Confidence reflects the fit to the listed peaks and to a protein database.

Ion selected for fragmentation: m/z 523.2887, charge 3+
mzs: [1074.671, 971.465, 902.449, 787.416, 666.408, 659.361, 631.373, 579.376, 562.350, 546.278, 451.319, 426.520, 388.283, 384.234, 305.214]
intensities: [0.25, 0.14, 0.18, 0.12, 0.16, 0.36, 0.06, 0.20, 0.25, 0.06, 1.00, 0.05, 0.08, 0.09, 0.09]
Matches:
1. LNRFQQDSQK(+304.21) - 99%
Molecular formula: C61[13C]7H111N19[15N]2O21; Protein match: Arf-GAP with coiled-coil, ANK repeat and PH domain-containing protein 2 (ACAP2, Q15057); Residues: 768-777; Protein's organism: Homo sapiens; Observed mass: 1566.844 Da; Order not shown by the fragments: L1-R3, F4-Q5
Labelled peaks: tag ion (305.214) | b3 (384.234) | y1 (451.319) | int NRFQ (546.278) | y2-NH3 (562.350) | y2 (579.376) | b5 (659.361) | y3 (666.408) | b6 (787.416) | b7 (902.449) | b8-H2O (971.465)

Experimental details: Sample origin: Homo sapiens. The proteins underwent trypsin digestion. Acquisition instrument: Q Exactive.